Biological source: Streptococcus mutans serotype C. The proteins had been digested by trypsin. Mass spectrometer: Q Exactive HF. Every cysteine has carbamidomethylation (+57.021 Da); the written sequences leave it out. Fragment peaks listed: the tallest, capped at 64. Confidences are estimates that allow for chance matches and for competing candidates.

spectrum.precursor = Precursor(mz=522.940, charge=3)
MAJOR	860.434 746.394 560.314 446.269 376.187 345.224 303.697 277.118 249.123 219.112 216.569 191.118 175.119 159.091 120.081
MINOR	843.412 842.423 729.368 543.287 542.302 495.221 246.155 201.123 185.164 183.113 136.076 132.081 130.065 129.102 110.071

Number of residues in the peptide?
Length: 13 residues.

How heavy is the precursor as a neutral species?
In daltons, 1565.798, from (m/z − 1.00728) × 3.

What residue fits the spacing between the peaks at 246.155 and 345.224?
A gap of 99.069 fits valine (V), residue mass 99.068.

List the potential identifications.
1. AFFEVINWNTVAR (confidence 0.99)

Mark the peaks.
120.081 imm. F | 191.118 a2 | 277.118 internal FE | 560.314 y5 | 159.091 imm. W | 446.269 y4 | 175.119 y1 | 746.394 y6 | 860.434 y7 | 249.123 internal FE-28 | 219.112 b2 | 376.187 internal FEV | 345.224 y3 | 543.287 y5-17 | 201.123 internal TV | 246.155 y2 | 729.368 y6-17 | 843.412 y7-17 | 495.221 b4 | 183.113 internal TV-18 | 842.423 y7-18 | 542.302 y5-18

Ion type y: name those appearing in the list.
y1, y2, y3, y4, y5, y6 and y7.